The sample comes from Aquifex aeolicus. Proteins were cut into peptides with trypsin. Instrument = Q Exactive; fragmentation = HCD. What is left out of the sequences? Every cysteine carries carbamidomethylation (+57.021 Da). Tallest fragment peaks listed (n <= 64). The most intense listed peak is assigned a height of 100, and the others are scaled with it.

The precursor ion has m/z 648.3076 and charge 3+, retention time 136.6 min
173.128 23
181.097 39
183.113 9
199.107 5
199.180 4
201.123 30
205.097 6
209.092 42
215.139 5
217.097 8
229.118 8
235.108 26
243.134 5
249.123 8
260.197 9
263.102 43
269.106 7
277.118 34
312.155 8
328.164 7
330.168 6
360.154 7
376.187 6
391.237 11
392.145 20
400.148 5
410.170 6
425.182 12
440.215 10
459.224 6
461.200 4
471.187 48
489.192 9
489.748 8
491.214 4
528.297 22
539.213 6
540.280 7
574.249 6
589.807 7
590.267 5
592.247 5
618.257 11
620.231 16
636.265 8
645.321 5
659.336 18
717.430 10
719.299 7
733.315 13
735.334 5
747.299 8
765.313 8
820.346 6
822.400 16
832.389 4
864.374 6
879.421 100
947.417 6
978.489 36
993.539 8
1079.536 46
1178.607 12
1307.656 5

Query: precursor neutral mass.
Evaluating 3 × (m/z − 1.00728) gives 1941.901 Da.

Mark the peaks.
y2 +LK (260.20) | y3 +M (391.24) | y4 +H (528.30) | y5 +M (659.34) | y6 +Y (822.40) | y7 +G (879.42) | y7 2+ (440.22) | y8 +V (978.49) | y8 2+ (489.75) | y9 +T (1079.54) | y10 +V (1178.61) | y10 2+ (589.81) | y11 +E (1307.66) | b5 (636.27) | b6 +E (765.31) | b7 +V (864.37) | y11-H2O 2+ (645.32) | b2-H2O (209.09) | b4-H2O (471.19) | b5-H2O (618.26) | b6-H2O (747.30) | b8-H2O (947.42) | a2 (199.11) | internal VT-CO (173.13) | internal VT-H2O (183.11) | internal VT (201.12) | internal EV (229.12) | internal FD-CO (235.11) | internal FE-CO (249.12) | internal FD (263.10) | internal MH (269.11) | internal FE (277.12) | internal EVT-H2O (312.16) | internal EVT (330.17) | internal PFD (360.15) | internal FEV (376.19) | internal DFE (392.15) | internal MHM (400.15) | internal FDF (410.17) | internal GYMH (489.19) | internal DFEV (491.21) | internal FDFE (539.21) | internal PFDFEV (735.33)

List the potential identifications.
1. EPFDFEVTVGYMHMLK 99%

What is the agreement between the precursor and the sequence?
With a calculated m/z of 648.3074, the error comes to +0.2 ppm.

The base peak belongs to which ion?
That's y7 at m/z 879.421, in other words the last 7 residues (GYMHMLK), charge 1+.

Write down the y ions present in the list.
y2, y3, y4, y5, y6, y7, y8, y9, y10 and y11.

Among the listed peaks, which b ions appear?
b5, b6 and b7.